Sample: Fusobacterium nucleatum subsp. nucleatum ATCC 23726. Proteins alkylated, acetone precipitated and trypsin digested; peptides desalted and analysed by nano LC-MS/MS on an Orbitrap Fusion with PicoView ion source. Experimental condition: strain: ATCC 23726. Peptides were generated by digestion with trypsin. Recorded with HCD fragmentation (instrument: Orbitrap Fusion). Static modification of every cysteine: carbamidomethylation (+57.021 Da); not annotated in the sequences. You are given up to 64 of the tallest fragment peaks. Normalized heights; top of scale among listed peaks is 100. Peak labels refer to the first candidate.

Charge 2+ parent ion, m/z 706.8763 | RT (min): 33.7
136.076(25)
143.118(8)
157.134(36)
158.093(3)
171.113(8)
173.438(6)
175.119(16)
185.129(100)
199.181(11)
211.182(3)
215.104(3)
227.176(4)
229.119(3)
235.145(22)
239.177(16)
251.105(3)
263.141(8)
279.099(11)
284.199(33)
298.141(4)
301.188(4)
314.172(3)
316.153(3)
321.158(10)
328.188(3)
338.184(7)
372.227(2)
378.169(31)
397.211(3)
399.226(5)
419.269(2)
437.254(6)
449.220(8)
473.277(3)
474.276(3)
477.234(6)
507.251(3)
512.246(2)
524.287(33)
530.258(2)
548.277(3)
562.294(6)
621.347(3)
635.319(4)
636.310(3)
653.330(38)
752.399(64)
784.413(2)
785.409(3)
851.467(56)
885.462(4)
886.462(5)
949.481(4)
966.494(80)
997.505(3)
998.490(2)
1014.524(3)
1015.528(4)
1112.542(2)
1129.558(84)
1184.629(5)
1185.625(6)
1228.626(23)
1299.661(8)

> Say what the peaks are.
  175.119 y1
  338.184 y2
  437.254 y3
  524.287 y4
  653.330 y5
  752.399 y6
  851.467 y7
  966.494 y8
  1129.558 y9
  1228.626 y10
  1299.661 y11
  185.129 b2
  284.199 b3
  562.294 b5
  158.093 y1-NH3
  321.158 y2-NH3
  635.319 y5-H2O
  1112.542 y9-NH3
  157.134 a2
  143.118 internal AV-CO
  171.113 internal AV
  215.104 internal DV
  229.119 internal VE
  235.145 internal VY-CO
  251.105 internal YD-CO
  263.141 internal VY
  279.099 internal YD
  298.141 internal VES-H2O
  314.172 internal DVV
  316.153 internal VES
  328.188 internal VVE
  378.169 internal VYD
  477.234 internal VYDV
  136.076 imm Y

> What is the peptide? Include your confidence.
LAVYDVVESVYR [0.99]

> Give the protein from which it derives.
Aminotransferase (HMPREF0397_0747, D5RC12), residues 49 to 60.